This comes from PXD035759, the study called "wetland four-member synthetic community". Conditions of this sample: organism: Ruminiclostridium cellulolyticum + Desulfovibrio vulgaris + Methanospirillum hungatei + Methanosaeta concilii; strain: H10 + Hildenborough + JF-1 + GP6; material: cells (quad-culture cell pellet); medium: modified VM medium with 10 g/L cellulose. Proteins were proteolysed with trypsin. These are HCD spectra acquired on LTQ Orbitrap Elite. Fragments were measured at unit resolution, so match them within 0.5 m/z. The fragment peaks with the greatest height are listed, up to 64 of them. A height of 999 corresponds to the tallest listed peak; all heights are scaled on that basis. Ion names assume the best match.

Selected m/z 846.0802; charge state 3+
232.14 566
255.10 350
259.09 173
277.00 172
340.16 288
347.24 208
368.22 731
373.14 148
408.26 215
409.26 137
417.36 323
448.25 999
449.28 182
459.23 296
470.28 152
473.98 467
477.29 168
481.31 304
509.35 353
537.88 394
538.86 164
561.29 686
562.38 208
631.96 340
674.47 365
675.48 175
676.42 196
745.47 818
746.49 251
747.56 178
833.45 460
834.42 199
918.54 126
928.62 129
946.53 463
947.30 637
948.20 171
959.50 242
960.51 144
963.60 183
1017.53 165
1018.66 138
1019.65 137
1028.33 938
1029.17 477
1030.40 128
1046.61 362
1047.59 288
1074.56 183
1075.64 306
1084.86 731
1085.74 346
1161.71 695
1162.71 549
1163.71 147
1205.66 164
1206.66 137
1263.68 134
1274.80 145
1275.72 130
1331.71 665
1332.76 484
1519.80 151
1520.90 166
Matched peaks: y2 (232.14), b2-H2O (259.09), b2 (277.00), y3 (347.24), y4 (448.25), b4-H2O (459.23), b4 (477.29), y5 (561.29), y5 isotope (562.38), b13 2+ (631.96), y6 (674.47), y6 isotope (675.48), y7 (745.47), y7 isotope (746.49), b8 (833.45), b8 isotope (834.42), a9 (918.54), b9 (946.53), y9 (959.50), y9 isotope (960.51), b10 (1017.53), y10 (1046.61), y10 isotope (1047.59), b11 (1074.56), y11 (1161.71), y11 isotope (1162.71), b12 (1205.66), b12 isotope (1206.66), y12 (1274.80), y12 isotope (1275.72), y13 (1331.71), y13 isotope (1332.76), y15 (1519.80), y15 isotope (1520.90)
ID: EM[Oxidation]LSPTSAIAGMGLDSDVALITDGR, probability 99%
Modified residues: oxidation on M2 | Formula: C105H178N28O40S2 | Theoretical neutral mass: 2535.2197 Da | Mass error: -0.3 ppm | Bond coverage: 17 of 24 | Observed mass: 2535.219 Da